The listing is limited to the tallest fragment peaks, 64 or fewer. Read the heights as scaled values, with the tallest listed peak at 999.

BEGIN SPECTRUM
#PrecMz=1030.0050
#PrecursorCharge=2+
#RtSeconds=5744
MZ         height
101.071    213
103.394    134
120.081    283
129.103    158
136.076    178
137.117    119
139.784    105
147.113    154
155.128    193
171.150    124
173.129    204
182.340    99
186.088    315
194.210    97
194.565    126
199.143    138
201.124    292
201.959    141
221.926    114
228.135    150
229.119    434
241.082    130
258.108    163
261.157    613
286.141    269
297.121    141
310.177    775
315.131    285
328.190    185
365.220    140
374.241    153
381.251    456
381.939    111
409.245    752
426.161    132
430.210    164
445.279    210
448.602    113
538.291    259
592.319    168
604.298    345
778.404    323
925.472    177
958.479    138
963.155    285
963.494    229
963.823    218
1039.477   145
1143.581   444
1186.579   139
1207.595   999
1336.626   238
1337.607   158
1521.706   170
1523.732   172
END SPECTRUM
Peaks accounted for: 147.113 [y1+] | 261.157 [y3+] | 374.241 [y4+] | 445.279 [y5+] | 592.319 [y6+] | 778.404 [y7+] | 925.472 [y8+] | 1207.595 [y11+] | 604.298 [y11++] | 1336.626 [y12+] | 1521.706 [y14+] | 310.177 [b3+] | 409.245 [b4+] | 538.291 [b5+] | 129.103 [y1-H2O+] | 381.251 [a4+] | 171.150 [int(VV-CO)] | 186.088 [int(GQ)] | 199.143 [int(VV)] | 201.124 [int(VE-CO)] | 228.135 [int(LGG)] | 229.119 [int(VE)] | 258.108 [int(QE)] | 286.141 [int(VEG)] | 297.121 [int(EGQ-H2O)] | 315.131 [int(EGQ)] | 328.190 [int(VVE)] | 430.210 [int(PANF)] | 101.071 [imm. Q] | 120.081 [imm. F]
Interpretation: [Gln->pyro-Glu]-QVVVEGQEPANFWM[Oxidation]ALGGK - 99%
PTMs: cyclisation to pyroglutamate on the N-terminus and oxidation on M14; Molecular formula: C93H139N23O28S; Monoisotopic mass: 2057.9881 Da; Precursor mass error: +3.6 ppm; Share of listed intensity explained: 69%; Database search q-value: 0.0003; Source protein: Villin-1 (VIL1, P09327); Position in protein: 583-601; Protein's organism: Homo sapiens; Precursor neutral mass: 2057.995 Da

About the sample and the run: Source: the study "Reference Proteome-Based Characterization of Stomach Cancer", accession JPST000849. organism=Homo sapiens. Recorded for this sample: strain: SNU-16; material: cells; health: stomach cancer; fraction: fraction 6. Digestion of the proteins employed trypsin. MS instrument: Q Exactive | fragmentation: HCD.